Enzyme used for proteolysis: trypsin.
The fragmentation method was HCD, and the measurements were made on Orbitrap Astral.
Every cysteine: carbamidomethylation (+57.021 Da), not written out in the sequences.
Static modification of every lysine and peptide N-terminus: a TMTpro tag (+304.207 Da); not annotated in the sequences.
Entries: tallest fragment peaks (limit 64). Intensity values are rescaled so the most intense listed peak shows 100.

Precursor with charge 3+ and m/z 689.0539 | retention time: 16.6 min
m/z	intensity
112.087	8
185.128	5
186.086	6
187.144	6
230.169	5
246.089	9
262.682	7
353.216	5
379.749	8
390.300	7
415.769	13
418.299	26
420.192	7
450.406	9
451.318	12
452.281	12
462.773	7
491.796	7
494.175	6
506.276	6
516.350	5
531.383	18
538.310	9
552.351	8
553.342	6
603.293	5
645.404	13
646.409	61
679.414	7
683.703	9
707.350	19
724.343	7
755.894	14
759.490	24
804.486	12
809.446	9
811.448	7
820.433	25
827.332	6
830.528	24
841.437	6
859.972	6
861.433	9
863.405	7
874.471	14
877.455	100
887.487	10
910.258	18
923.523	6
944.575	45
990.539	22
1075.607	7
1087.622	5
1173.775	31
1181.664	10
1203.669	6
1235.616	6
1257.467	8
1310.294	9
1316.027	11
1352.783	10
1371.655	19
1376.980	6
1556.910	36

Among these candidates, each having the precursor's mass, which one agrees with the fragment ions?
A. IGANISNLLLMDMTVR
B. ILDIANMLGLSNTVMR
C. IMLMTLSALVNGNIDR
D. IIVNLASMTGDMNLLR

B
Per candidate, the matched b and y ions number 3 for A, 13 for B, 1 for C and 2 for D.

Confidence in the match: high
Ion assignments: 112.087 [immonium R-NH3], 185.128 [IA internal], 186.086 [AN internal], 246.089 [NM internal], 390.300 [a1], 418.299 [b1], 506.276 [y4], 531.383 [b2], 603.293 [y5-NH3], 646.409 [b3], 707.350 [y6], 759.490 [b4], 820.433 [y7], 830.528 [b5], 877.455 [y8], 944.575 [b6], 990.539 [y9], 1075.607 [b7], 1235.616 [y11]